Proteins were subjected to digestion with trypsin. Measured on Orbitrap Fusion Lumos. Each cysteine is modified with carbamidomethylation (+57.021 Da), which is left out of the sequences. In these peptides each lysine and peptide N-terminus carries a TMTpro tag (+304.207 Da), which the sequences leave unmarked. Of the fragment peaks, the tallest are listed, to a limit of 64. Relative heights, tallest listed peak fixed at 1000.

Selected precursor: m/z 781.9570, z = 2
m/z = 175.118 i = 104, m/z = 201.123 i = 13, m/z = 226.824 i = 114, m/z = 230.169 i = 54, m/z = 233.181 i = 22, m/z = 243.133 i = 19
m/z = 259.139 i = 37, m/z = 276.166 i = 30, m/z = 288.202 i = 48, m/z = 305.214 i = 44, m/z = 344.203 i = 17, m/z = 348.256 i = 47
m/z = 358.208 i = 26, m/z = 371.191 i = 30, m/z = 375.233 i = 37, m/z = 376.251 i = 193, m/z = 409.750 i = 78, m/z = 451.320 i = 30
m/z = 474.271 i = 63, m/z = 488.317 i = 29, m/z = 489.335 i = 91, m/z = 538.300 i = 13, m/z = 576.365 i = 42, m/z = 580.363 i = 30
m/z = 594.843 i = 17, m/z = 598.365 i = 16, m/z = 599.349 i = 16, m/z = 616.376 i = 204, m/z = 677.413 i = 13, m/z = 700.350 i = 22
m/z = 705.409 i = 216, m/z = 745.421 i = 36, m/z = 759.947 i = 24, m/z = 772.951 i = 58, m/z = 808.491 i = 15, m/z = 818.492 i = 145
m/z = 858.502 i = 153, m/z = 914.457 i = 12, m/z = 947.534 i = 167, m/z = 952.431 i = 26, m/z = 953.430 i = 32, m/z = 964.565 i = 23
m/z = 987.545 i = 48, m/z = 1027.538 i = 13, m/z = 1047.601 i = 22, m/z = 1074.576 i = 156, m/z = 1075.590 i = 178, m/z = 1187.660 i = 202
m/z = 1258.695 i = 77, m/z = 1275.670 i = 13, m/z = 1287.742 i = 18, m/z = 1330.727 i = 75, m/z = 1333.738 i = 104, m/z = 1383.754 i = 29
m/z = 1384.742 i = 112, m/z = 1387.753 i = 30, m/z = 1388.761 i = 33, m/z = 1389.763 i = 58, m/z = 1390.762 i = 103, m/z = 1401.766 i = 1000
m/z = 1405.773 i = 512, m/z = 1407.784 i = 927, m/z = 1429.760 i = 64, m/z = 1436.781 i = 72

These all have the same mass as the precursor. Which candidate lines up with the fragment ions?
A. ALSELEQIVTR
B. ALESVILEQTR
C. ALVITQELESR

Answer: A

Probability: 0.99
Interpreted peaks: y1 (175.118), y2 (276.166), y3 (375.233), y4 (488.317), y5 (616.376), y6 (745.421), y7 (858.502), y8 (987.545), y9 (1074.576), y10 (1187.660), b1 (376.251), b2 (489.335), b3 (576.365), b4 (705.409), b5 (818.492), b6 (947.534), b7 (1075.590), b9 (1287.742), y2-NH3 (259.139), y3-NH3 (358.208), y5-H2O (598.365), y5-NH3 (599.349), a1 (348.256), a4 (677.413), a7 (1047.601), precursor-H2O++ (772.951), internal-LEQ (371.191), cleaved tag (305.214)